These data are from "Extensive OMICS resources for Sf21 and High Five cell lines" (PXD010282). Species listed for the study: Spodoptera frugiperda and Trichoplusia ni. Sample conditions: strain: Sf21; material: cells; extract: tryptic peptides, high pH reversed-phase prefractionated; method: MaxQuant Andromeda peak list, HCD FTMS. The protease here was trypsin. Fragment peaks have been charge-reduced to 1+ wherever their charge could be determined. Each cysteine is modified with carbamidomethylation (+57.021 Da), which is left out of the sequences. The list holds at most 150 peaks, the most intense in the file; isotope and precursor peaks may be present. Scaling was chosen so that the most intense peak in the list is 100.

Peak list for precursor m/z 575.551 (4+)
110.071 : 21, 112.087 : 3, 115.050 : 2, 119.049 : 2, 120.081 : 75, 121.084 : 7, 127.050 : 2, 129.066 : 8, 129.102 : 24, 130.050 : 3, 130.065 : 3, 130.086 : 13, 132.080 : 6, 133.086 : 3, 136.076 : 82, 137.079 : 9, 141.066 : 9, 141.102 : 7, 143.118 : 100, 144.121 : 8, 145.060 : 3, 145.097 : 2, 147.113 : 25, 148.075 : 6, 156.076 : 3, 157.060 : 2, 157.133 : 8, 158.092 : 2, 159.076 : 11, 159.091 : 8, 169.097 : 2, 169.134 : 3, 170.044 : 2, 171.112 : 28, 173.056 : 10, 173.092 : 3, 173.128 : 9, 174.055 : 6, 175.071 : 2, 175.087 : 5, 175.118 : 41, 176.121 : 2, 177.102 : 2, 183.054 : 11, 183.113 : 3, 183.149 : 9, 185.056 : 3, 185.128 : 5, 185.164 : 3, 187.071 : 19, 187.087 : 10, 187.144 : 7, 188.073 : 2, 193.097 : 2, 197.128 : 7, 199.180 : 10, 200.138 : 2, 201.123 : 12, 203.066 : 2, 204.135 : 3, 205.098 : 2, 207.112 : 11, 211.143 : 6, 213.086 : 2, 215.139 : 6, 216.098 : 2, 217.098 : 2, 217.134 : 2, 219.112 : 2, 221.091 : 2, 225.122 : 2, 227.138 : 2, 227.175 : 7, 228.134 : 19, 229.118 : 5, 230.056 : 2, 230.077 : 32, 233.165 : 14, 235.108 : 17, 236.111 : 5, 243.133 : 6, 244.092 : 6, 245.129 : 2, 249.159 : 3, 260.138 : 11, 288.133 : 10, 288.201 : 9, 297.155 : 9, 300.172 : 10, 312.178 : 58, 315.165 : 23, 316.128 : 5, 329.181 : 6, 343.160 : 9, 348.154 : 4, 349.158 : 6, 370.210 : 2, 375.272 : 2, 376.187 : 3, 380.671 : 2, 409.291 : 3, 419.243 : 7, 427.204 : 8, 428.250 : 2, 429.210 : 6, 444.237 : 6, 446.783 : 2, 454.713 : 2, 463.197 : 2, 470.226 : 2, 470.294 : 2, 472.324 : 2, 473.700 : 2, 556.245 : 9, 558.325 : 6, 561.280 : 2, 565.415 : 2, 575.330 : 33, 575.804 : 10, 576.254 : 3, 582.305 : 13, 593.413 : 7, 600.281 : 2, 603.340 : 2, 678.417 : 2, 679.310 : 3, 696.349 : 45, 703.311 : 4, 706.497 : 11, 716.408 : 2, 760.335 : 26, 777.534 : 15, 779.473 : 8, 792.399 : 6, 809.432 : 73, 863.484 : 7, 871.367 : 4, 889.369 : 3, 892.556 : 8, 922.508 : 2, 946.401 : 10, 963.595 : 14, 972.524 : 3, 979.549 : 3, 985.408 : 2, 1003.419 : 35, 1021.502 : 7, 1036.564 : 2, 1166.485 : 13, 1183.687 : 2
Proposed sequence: GLGEPIRLLLAYGGEGFEDHR (prob. 0.99)
Calculated monoisotopic mass: 2298.1757 Da; Bonds covered: 11 of 20; Order not fixed by the main ion series: G1-L2, E4-A11, G14-E15
Labelled peaks:
- H immonium, 110.07
- R-NH3 immonium, 112.09
- GG internal, 115.05
- F immonium, 120.08
- F immonium 13C, 121.08
- Y immonium, 136.08
- Y immonium 13C, 137.08
- a2, 143.12
- a2 13C, 144.12
- LA-CO internal, 157.13
- y1-NH3, 158.09
- GE-CO internal, 159.08
- b2, 171.11
- y1, 175.12
- y1 13C, 176.12
- PI-CO internal, 183.15
- LA internal, 185.13
- GE internal, 187.07
- GE internal 13C, 188.07
- YG-CO internal, 193.10
- LL-CO internal, 199.18
- a3, 200.14
- y3-H2O^2, 205.10
- PI internal, 211.14
- YG internal, 221.09
- LL internal, 227.18
- b3, 228.13
- y5^3, 235.11
- GGE internal, 244.09
- y2, 312.18
- y6^2, 380.67
- y3, 427.20
- y8^2, 473.70
- y4, 556.25
- PIRLL internal, 593.41
- y5, 703.31
- PIRLLL internal, 706.50
- y6, 760.34
- y7-H2O, 871.37
- y8, 946.40
- y9-H2O, 985.41
- y9, 1003.42
- y10, 1166.49